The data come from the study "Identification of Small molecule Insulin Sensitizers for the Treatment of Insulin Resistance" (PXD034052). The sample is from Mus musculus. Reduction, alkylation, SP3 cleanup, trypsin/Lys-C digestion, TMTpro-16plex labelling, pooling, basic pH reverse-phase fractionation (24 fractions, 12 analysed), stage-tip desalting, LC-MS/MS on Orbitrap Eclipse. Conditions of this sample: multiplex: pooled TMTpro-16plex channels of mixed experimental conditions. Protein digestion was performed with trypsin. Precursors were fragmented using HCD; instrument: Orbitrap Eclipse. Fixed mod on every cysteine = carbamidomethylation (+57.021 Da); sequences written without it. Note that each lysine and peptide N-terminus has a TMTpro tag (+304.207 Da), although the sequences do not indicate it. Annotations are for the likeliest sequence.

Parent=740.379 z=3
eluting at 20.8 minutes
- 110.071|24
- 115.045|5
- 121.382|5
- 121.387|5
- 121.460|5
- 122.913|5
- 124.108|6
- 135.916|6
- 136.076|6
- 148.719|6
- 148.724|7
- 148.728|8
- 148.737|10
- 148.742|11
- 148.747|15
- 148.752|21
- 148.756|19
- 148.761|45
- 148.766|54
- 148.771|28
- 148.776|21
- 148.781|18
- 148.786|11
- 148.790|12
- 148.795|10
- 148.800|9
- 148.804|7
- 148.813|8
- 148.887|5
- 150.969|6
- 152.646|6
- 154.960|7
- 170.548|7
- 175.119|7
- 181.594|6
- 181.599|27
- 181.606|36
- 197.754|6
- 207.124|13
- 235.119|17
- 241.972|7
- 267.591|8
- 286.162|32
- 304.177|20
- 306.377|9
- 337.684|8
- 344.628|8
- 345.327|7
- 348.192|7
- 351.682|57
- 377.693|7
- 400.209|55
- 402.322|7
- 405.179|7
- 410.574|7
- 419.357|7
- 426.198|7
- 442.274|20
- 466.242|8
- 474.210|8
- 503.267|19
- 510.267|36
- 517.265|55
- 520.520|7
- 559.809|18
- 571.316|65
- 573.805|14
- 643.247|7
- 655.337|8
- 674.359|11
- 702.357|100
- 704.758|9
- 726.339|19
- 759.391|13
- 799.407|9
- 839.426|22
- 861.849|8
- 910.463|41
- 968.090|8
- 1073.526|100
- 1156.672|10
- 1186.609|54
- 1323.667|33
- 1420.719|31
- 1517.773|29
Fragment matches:
ion	m/z
y9	1073.526
b3	702.357
b2	571.316
b3 2+	351.682
b4 2+	400.209
b6 2+	517.265
y10	1186.609
y8	910.463
y4	510.267
y11	1323.667
b2 2+	286.162
y12	1420.719
y13	1517.773
immonium H	110.071
y7	839.426
b1	442.274
y6	726.339
internal-PH	235.119
b7 2+	573.805
y13 2+	759.391
internal-PH-CO	207.124
a3	674.359
b4	799.407
b8 2+	655.337
y1	175.119
internal-IYA	348.192
immonium Y	136.076
Ranking:
1) HEMPPHIYAITDTAYR (prob. 99%)
Modifications: only the fixed ones | Elemental formula: C94[13C]7H152N24[15N]2O28S | Explained intensity: 57% | Bonds covered: 12 of 15 | Source protein: Myosin-9 (Myh9, Q8VDD5) | Organism: Mus musculus | Order not shown by the fragments: T11-D12, T13-Y15